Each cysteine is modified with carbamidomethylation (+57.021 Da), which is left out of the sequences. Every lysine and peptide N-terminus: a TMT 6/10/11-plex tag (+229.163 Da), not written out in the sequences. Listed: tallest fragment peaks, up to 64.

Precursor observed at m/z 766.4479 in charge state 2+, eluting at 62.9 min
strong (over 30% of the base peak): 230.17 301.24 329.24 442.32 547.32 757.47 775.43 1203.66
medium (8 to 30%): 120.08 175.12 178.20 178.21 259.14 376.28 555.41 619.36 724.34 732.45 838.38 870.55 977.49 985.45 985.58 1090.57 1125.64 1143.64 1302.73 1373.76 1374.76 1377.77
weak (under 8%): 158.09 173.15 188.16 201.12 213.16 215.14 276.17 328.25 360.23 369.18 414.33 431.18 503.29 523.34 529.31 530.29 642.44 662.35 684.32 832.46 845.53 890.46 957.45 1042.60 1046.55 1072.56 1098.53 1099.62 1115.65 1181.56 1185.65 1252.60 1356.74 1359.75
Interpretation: VIISDIDGTITR, probability 0.99
Mods: only the fixed ones | Chemical formula: C64[13C]4H119N16[15N]O22 | Calculated mass: 1530.8820 Da | Error: -0.5 ppm | Backbone bonds with an ion: 11 of 11 | Source protein: Phosphatidate phosphatase LPIN1 (Lpin1, Q91ZP3) | Order not shown by the fragments: none
Ion assignments:
ion	m/z
y1	175.12
y2	276.17
y5	547.32
y6	662.35
y7	775.43
y8	890.46
y9	977.49
y10	1090.57
y11	1203.66
b1	329.24
b2	442.32
b3	555.41
b4	642.44
b5	757.47
b6	870.55
b7	985.58
b8	1042.60
b9	1143.64
y1-NH3	158.09
y2-NH3	259.14
y5-H2O	529.31
y5-NH3	530.29
y10-H2O	1072.56
y11-H2O	1185.65
b9-H2O	1125.64
a1	301.24
a2	414.33
a9	1115.65
int. IS	201.12
int. TI	215.14
int. SDID	431.18
tag ion	230.17

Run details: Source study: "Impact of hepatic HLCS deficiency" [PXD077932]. The sample was sourced from Mus musculus. Recorded for this sample: run type: fraction series; material: liver; genotype: Hlcs floxed; time: 24 h fasted; tmt mix: eGFP-injected control and iCre-injected Hlcs liver knockout; fraction: 3. Protease used: trypsin. Acquisition details: instrument Orbitrap Fusion Lumos, fragmentation HCD.